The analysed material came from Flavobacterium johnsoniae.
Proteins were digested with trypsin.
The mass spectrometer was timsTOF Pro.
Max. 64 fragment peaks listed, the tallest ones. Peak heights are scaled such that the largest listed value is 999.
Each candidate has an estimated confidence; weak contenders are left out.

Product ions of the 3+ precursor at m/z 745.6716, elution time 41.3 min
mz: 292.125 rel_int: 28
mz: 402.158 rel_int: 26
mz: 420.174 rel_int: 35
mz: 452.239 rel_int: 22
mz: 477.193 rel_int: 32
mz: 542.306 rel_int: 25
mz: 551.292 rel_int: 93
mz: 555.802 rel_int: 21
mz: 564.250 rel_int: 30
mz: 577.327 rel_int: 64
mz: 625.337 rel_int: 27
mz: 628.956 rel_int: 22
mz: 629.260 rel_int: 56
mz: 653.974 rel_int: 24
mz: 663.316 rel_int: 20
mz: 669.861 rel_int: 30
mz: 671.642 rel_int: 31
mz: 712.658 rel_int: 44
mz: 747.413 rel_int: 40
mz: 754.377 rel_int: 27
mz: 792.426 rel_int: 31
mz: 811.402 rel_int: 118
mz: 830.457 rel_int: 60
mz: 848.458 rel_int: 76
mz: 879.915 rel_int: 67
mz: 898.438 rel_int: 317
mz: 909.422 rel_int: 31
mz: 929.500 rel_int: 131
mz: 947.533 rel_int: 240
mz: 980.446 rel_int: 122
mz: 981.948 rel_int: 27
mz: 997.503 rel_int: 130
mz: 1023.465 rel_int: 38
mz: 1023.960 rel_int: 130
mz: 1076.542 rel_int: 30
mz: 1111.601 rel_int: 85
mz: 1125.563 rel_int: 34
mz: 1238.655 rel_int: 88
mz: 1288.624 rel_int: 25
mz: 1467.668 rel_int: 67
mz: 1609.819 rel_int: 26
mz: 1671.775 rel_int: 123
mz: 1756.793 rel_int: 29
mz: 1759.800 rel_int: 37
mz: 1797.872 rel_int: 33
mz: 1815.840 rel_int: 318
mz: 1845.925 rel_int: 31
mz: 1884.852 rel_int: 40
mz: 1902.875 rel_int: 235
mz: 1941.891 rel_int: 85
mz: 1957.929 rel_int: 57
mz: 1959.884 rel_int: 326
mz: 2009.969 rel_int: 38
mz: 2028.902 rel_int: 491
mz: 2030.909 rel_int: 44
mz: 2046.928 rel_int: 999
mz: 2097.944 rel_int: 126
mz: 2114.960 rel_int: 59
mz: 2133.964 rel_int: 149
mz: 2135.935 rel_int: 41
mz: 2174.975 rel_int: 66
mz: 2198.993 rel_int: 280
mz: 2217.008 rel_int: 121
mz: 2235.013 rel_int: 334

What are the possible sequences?
TSSGSGSGFFDQ[Deamidated]HFSQPFSVK
Conf.: 90%

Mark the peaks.
402.158: b5-18; 420.174: b5; 477.193: b6; 577.327: y5; 792.426: y7; 879.915: y15^2+; 980.446: y18^2+; 1023.960: y19^2+; 1076.542: y9; 1467.668: y12; 1671.775: y14; 1815.840: y16; 1884.852: y17-18; 1902.875: y17; 1941.891: y18-18; 1959.884: y18; 2028.902: y19-18; 2046.928: y19; 2133.964: y20

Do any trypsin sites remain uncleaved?
No site was missed.

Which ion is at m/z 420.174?
m/z 420.174 = b5; the first 5 residues (TSSGS), charge 1+.

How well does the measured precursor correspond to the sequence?
m/z calculated: 745.6712. Resulting error: +0.6 ppm.

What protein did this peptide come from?
Thrombospondin type 3 repeat-containing protein (SAMN05444388_109118, A0A1M5S404), residues 41 to 61; number of other genes with the same peptide: 1.